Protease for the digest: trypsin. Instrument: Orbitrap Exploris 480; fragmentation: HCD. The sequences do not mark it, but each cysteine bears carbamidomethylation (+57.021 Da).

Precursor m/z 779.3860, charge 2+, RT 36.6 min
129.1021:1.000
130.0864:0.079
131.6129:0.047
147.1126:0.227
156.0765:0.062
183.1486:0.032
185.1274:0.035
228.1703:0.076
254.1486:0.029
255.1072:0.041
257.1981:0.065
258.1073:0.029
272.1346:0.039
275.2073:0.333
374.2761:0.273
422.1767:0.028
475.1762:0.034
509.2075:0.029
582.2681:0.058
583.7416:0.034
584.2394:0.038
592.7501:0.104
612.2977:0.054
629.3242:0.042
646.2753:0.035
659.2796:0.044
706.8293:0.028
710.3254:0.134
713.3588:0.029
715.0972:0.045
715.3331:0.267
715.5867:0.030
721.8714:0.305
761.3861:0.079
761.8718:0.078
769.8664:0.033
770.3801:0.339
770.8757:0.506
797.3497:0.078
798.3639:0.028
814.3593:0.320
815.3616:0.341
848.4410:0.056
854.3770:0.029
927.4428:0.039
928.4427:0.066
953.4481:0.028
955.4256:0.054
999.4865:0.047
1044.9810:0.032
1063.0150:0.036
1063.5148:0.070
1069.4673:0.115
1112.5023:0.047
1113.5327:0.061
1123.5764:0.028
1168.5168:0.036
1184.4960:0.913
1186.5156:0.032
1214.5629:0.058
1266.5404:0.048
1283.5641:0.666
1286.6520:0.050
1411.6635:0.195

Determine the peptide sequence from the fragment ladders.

In neutral form, the 2+ precursor at m/z 779.3860 has a mass of 1556.757 Da.

In the y series, reading runs from the C-terminus and begins at water plus a proton (19.018):
y1 147.1126: +128.0948 = K
y2 275.2073: +128.0947 = K
y3 374.2761: +99.0688 = V
y ion 848.4410: +474.1649 = unidentified residues
y ion 1123.5764: +275.1354 = a gap that could be F + Q, or K + M(+15.99)
Last y ion to MH+: 434.19 = unidentified residues

b ladder from the N-terminus, baseline proton = 1.007:
b2 272.1346: +271.1273 = a gap that could be D + R
b4 582.2681: +310.1335 = a gap that could be F + Y
b5 710.3254: +128.0573 = Q
b6 797.3497: +87.0243 = S
b7 854.3770: +57.0273 = G
b8 955.4256: +101.0486 = T
b9 1069.4673: +114.0417 = N
b10 1184.4960: +115.0287 = D
b11 1283.5641: +99.0681 = V
b12 1411.6635: +128.0994 = K
Last b ion to MH+ minus water: 128.09 = K

From b 272.1346, y 1123.5764 and the neutral mass: 163.06 = Y
From b 582.2681, y 1123.5764 and the neutral mass: 147.07 = F

That gives [271.1273 Da]YFQSGTNDVKK; these steps do not settle the rest.

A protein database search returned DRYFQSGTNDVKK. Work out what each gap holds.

- DR: calculated 271.128, observed 271.1273
Calculated mass 1556.758 Da; observed 1556.757 Da.

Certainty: confident, 99%
Peak annotations: 129.10 (y(1)-H2O); 1184.50 (b(10)); 1283.56 (b(11)); 770.88 (precursor-NH3++); 770.38 (precursor-H2O++); 275.21 (y(2)); 721.87 (y(12)++); 374.28 (y(3)); 147.11 (y(1)); 1411.66 (b(12)); 710.33 (b(5)); 1069.47 (b(9)); 592.75 (b(10)++); 130.09 (y(1)-NH3); 797.35 (b(6)); 228.17 (int VK); 257.20 (y(2)-H2O); 582.27 (b(4)); 848.44 (y(8)); 955.43 (b(8)); 1266.54 (b(11)-NH3); 255.11 (b(2)-NH3); 272.13 (b(2)); 584.24 (b(10)-NH3++); 583.74 (b(10)-H2O++); 854.38 (b(7)); 713.36 (y(12)-NH3++); 1123.58 (y(10))
Likely also present: LASATNAIPAHSHEH, charge 2, m/z 778.38; its peaks: 156.08 (y(1)); 185.13 (b(2)); 422.18 (y(3)); 509.21 (y(4)); 629.32 (b(7)); 814.36 (y(7)); 927.44 (y(8))